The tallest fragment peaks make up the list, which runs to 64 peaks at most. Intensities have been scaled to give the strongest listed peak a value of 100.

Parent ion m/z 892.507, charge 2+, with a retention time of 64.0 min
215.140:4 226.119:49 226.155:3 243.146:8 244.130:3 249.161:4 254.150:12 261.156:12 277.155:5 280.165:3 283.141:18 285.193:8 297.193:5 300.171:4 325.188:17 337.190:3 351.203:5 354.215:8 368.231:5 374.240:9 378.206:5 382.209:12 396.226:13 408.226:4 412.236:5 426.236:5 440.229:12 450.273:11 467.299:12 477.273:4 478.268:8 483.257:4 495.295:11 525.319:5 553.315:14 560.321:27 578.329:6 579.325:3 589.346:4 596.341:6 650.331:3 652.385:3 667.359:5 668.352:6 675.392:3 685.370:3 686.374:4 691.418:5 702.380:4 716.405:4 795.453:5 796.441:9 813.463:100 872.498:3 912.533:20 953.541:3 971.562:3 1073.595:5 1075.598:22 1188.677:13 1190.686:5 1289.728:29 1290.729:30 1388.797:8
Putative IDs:
1. LGPQVTLYVPGVWLNK	90%
Modified residues: none; Calculated mass: 1783.0032 Da; Matched intensity: 83%; Backbone bonds with an ion: 10 of 15; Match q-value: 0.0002; Measured neutral mass: 1782.999 Da
Peak annotations:
261.156 → y2
374.240 → y3
560.321 → y4
716.405 → y6
813.463 → y7
912.533 → y8
1075.598 → y9
1188.677 → y10
1289.728 → y11
1388.797 → y12
396.226 → b4
495.295 → b5
596.341 → b6
971.562 → b9
243.146 → y2-H2O
244.130 → y2-NH3
796.441 → y7-NH3
478.268 → b5-NH3
578.329 → b6-H2O
691.418 → b7-H2O
953.541 → b9-H2O
368.231 → a4
467.299 → a5
215.140 → internal TL
226.119 → internal PQ
249.161 → internal LY-CO
254.150 → internal VPG
277.155 → internal LY
283.141 → internal GPQ
300.171 → internal WL
325.188 → internal PQV
378.206 → internal TLY
382.209 → internal GPQV
426.236 → internal PQVT
440.229 → internal PGVW
477.273 → internal VTLY
553.315 → internal PGVWL
667.359 → internal PGVWLN
702.380 → internal PQVTLY
1290.729 → y11 isotope

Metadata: The biological material was derived from Galleria mellonella. Conditions of this sample: material: saliva; time: larva; medium: beeswax. Proteolysis: trypsin. Mass spectrometer used: Q Exactive HF.